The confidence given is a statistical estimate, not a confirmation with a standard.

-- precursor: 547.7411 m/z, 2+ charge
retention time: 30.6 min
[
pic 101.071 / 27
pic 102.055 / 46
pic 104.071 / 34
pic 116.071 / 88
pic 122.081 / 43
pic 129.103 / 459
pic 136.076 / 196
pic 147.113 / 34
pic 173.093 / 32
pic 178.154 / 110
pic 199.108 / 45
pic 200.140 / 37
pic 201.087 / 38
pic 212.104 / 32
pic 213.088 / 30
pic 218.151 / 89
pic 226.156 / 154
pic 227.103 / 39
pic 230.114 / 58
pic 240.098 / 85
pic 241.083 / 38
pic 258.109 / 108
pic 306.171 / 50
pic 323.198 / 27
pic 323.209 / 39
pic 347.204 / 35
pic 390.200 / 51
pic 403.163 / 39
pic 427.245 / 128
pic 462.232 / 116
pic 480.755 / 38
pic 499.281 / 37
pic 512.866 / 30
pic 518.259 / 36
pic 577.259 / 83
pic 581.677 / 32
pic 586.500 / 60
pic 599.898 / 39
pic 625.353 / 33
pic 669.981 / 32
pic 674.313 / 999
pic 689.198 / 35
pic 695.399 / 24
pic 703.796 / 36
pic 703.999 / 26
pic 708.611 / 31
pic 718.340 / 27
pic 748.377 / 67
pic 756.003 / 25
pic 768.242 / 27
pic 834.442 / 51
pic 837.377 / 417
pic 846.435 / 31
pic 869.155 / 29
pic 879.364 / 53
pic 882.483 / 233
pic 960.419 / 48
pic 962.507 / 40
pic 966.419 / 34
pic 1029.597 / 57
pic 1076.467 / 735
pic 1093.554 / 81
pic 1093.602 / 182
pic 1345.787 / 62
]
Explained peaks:
347.204	y3 +RTA
462.232	y4 +D
577.259	y5 +D
674.313	y6 +P
837.377	y7 +Y
966.419	y8 +E
258.109	b2 +QE
173.093	y2-H2O
240.098	b2-H2O
241.083	b2-NH3
403.163	b3-H2O
101.071	a1
230.114	a2
102.055	imm(E)
136.076	imm(Y)
Ranked matches:
  QEYPDDRTA (prob. 99%)
PTMs: none; Chemical formula: C45H67N13O19; Calculated mass: 1093.4676 Da; Precursor error: +0.0 ppm; Backbone bonds with an ion: 6 of 8; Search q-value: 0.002; From protein: Disabled homolog 2-interacting protein (DAB2IP, Q5VWQ8); Position in protein: 540-548; Neutral mass: 1093.468 Da; Stretches of unproven order: R7-A9

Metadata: Material from Homo sapiens was analysed. Immunopeptidomics of HLA class I peptides from HCT116 colon cancer cells treated with the PRMT5 inhibitor T1-44 or DMSO vehicle. The aim is to find retained-intron-derived peptides presented on MHC class I after PRMT5 inhibition. Experimental condition: strain: HCT116; material: colon cancer cells. These are peptides measured without any protease digest. MS used: Orbitrap Fusion Lumos.